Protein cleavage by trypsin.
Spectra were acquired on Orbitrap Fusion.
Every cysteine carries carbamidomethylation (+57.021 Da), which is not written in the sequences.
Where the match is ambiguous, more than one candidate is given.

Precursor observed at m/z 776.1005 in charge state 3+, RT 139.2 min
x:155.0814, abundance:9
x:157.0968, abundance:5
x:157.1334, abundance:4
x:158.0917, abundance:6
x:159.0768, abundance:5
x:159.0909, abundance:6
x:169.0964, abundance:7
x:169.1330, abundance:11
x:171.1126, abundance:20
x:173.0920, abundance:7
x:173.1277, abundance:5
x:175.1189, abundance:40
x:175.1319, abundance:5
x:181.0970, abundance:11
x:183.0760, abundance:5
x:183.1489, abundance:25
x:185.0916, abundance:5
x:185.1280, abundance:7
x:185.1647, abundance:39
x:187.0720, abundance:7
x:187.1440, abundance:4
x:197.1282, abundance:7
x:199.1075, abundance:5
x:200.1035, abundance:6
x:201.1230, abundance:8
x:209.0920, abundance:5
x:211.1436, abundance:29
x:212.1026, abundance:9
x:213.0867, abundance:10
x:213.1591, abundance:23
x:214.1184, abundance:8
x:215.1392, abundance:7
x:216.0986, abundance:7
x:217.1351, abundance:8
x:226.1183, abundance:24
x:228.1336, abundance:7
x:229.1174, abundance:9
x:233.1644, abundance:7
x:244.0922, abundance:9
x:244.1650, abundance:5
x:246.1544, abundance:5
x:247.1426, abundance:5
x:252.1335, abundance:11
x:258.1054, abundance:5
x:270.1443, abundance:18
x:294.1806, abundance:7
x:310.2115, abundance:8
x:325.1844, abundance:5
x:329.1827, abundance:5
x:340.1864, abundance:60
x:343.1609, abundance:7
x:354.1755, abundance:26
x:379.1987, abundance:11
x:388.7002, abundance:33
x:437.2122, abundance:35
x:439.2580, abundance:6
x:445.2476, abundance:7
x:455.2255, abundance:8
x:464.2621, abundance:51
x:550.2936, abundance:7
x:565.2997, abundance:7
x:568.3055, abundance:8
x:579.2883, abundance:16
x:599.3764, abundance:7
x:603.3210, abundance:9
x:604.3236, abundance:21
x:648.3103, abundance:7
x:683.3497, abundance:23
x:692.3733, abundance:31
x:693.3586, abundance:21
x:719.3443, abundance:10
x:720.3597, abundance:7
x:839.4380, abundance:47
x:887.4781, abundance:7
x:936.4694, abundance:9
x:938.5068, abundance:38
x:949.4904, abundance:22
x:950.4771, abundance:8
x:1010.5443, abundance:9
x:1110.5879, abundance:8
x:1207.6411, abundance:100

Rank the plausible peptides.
{"VLPLEPGAQTLPTAVFIDFAAR": "confident, 99%"}

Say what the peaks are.
y_1 +R = 175.1189; y_2 +A = 246.1544; y_4 +FA = 464.2621; y_5 +D = 579.2883; y_6 +I = 692.3733; y_7 +F = 839.4380; y_8 +V = 938.5068; y_10 +TA = 1110.5879; y_11 +P = 1207.6411; y_11++ = 604.3236; b_2 +VL = 213.1591; b_3 +P = 310.2115; y_1-NH3 = 158.0917; a_2 = 185.1647; internal PGA = 226.1183; internal PTA-H2O = 252.1335; internal PTA = 270.1443; internal PLE = 340.1864; internal PGAQ = 354.1755; internal PGAQT = 455.2255; internal PLEPGA = 565.2997; internal PGAQTL = 568.3055

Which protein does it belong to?
Heat shock protein, Hsp70 family (SPO0092, Q5LWN7, Ruegeria pomeroyi), residues 25 to 46.

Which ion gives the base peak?
Ion: y_11. m/z: 1207.6411. Corresponds to the last 11 residues (PTAVFIDFAAR), charge 1+.

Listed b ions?
b2 and b3.

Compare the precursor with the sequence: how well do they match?
Since the calculated m/z is 776.0984, the error works out to +2.7 ppm.